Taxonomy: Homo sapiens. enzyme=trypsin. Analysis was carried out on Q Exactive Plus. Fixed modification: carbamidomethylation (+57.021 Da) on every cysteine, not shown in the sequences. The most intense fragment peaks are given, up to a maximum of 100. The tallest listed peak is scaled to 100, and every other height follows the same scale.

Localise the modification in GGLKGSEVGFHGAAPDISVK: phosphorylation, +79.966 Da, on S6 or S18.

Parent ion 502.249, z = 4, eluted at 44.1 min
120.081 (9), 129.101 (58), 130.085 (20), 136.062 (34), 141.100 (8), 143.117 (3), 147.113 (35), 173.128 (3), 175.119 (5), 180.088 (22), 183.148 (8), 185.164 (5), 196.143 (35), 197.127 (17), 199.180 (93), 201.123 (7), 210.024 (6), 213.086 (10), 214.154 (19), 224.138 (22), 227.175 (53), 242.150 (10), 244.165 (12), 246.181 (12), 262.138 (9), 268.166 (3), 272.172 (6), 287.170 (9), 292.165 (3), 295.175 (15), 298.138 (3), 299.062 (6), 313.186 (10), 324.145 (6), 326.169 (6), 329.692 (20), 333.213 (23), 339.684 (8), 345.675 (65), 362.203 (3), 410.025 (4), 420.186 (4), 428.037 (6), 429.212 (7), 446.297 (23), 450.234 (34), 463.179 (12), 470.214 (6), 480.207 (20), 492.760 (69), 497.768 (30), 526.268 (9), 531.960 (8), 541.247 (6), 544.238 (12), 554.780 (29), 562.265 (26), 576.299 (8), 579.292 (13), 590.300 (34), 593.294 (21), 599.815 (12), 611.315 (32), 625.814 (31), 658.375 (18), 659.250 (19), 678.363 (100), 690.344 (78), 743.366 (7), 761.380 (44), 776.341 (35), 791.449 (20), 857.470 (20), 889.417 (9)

Ion evidence (y3 at 333.213, y4 at 446.297 and y10++ at 497.768) fits S6, not S18. The modified residue is S6: GGLKGS[+79.9663]EVGFHGAAPDISVK.

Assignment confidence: 99%
Fragment matches: {"imm(F)": 120.081, "y1-H2O": 129.101, "y1-NH3": 130.085, "y1": 147.113, "y2": 246.181, "int(PDI)": 326.169, "y6++": 329.692, "y3": 333.213, "y4": 446.297, "y10++": 497.768, "b11-H3PO4++": 526.268, "b12-H3PO4++": 554.780, "b13-H3PO4++": 590.300, "y12++": 599.815, "b7-H3PO4": 611.315, "b14-H3PO4++": 625.814, "y6": 658.375, "y9": 857.470}